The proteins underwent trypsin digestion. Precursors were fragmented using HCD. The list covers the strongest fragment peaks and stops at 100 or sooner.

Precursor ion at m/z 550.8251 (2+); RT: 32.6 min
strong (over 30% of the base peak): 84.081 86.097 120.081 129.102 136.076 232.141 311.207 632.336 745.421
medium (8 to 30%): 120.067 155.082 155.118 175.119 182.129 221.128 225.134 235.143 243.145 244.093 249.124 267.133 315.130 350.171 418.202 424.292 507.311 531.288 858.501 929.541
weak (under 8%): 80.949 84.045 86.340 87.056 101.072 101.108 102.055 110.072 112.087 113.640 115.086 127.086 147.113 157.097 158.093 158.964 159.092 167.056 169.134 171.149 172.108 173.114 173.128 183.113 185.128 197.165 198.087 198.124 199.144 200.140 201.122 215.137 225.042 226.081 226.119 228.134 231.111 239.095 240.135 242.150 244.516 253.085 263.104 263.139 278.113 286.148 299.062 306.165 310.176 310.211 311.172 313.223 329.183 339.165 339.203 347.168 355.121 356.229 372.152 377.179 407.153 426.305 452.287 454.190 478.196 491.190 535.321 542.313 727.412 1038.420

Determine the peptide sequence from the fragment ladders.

The precursor ion (m/z 550.8251, charge 2+) has a neutral mass of 1099.636 Da.

y ladder as read from the C-terminus, with water plus a proton (19.018) as the base:
y1 175.119: +156.101 = R
y2 232.141: +57.022 = G
y3 347.168: +115.027 = D
y4 418.202: +71.034 = A
y5 531.288: +113.086 = L/I
y6 632.336: +101.048 = T
y7 745.421: +113.085 = L/I
y8 858.501: +113.080 = L/I
y9 929.541: +71.040 = A
From the end of the y ladder to the whole peptide (MH+): 171.10 = K with the terminal +43.01

b series read N-terminus first; origin at a proton (1.007):
b1 172.108: +171.101 = K with the terminal +43.01
b2 243.145: +71.037 = A
b3 356.229: +113.084 = L/I

It matches [Carbamyl]-KALLTLADGR, which is 1099.635 Da by calculation. Telling L from I takes more than these masses.

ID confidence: firm
Fragment matches: 84.08 [imm K-NH3], 86.10 [imm L/I], 101.11 [imm K], 112.09 [imm R-NH3], 158.09 [y1-NH3], 172.11 [b1], 175.12 [y1], 225.13 [b2-H2O], 226.12 [b2-NH3], 232.14 [y2], 243.15 [b2], 244.09 [int ADG], 339.20 [b3-NH3], 347.17 [y3], 356.23 [b3], 418.20 [y4], 452.29 [b4-NH3], 531.29 [y5], 542.31 [p-NH3²⁺], 632.34 [y6], 727.41 [y7-H2O], 745.42 [y7], 858.50 [y8], 929.54 [y9]